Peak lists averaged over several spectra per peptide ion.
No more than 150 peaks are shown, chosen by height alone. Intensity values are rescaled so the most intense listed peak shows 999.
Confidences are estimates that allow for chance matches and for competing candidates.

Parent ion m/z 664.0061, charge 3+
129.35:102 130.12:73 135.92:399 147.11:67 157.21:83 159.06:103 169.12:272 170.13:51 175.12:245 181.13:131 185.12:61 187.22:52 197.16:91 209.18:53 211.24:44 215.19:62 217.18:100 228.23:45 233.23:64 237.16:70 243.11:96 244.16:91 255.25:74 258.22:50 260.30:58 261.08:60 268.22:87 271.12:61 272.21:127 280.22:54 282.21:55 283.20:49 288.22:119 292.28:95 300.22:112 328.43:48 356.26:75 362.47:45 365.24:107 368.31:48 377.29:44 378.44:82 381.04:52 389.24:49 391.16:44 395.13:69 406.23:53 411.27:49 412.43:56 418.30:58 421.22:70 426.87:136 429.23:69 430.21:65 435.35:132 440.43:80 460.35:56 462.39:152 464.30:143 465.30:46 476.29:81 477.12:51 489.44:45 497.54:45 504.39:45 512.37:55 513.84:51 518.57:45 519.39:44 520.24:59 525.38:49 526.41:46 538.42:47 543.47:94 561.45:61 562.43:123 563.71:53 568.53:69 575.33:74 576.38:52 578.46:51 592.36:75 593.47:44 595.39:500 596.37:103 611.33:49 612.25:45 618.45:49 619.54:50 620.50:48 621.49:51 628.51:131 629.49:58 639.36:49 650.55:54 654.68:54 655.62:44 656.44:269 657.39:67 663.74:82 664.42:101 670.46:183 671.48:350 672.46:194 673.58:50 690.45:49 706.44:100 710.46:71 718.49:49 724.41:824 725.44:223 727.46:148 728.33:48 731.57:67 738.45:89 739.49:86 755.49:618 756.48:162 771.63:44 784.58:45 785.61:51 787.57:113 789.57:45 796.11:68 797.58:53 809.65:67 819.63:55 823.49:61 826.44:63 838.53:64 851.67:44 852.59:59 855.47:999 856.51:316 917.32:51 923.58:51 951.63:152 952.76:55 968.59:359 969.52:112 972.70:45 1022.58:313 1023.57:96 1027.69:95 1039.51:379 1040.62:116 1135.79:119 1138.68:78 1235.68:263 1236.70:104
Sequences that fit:
#1 YQNLHVPVALMEC(+57.02)FLR (very high)
PTMs: carbamidomethylation on C13
Formula: C90H140N24O23S2
Monoisotopic mass: 1988.9965 Da
Share of listed intensity explained: 48%
Order not fixed by the main ion series: Y1-Q2, L4-H5
Annotation: 855.47: y6; 724.41: y5; 755.49: b6; 595.39: y4; 1039.51: y8; 968.59: y7; 856.51: y6 M+1; 1022.58: b9; 656.44: b5; 1235.68: y10; 175.12: y1; 725.44: y5 M+1; 756.48: b6 M+1; 951.63: b8; 727.46: a6 or y12-H2O++; 426.87: b7++; 435.35: y3; 288.22: y2; 1135.79: b10; 1040.62: y8 M+1; 969.52: y7 M+1; 1236.70: y10 M+1; 596.37: y4 M+1; 706.44: y5-H2O; 1023.57: b9 M+1; 292.28: b2; 738.45: b6-NH3; 157.21: y1-H2O; 378.44: b6++; 476.29: b8++; 1138.68: y9; 657.39: b5 M+1; 852.59: b7; 952.76: b8 M+1; 406.23: b3; 639.36: b5-NH3; 389.24: b3-NH3

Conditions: Source species: Zea mays. Fragmentation technique: HCD. Fragment masses are of low resolution, good to about 0.5 m/z.